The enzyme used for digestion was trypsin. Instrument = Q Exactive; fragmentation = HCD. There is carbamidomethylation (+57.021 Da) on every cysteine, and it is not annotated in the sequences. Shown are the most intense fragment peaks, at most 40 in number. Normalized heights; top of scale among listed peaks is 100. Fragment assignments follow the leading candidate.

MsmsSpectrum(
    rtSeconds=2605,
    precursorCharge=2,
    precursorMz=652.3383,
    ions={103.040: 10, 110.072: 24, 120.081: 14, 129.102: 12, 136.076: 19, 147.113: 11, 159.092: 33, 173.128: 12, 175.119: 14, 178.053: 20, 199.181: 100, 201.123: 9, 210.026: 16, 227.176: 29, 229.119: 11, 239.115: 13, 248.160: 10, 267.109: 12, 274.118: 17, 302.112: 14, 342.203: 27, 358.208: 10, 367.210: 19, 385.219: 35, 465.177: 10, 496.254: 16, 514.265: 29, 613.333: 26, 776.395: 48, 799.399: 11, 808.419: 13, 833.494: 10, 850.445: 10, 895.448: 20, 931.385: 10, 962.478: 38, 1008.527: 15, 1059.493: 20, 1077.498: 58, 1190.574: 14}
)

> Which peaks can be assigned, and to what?
m/z 147.113: y1 +K
m/z 248.160: y2 +T
m/z 385.219: y3 +H
m/z 514.265: y4 +E
m/z 613.333: y5 +V
m/z 776.395: y6 +Y
m/z 962.478: y7 +W
m/z 1077.498: y8 +D
m/z 1190.574: y9 +L
m/z 227.176: b2 +IL
m/z 342.203: b3 +D
m/z 129.102: y1-H2O
m/z 367.210: y3-H2O
m/z 496.254: y4-H2O
m/z 1059.493: y8-H2O
m/z 199.181: a2
m/z 201.123: internal LD-CO
m/z 229.119: internal LD
m/z 239.115: internal HT
m/z 267.109: internal EH
m/z 274.118: internal DW-CO
m/z 302.112: internal DW
m/z 465.177: internal DWY
m/z 110.072: immonium H
m/z 136.076: immonium Y
m/z 159.092: immonium W

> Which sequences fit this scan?
  ILDWYVEHTK (0.99)

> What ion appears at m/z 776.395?
At m/z 776.395: y6, corresponding to the last 6 residues (YVEHTK), charge 1+.

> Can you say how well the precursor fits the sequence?
The error is +0.9 ppm, given a calculated m/z of 652.3377.

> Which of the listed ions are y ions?
y1, y2, y3, y4, y5, y6, y7, y8 and y9.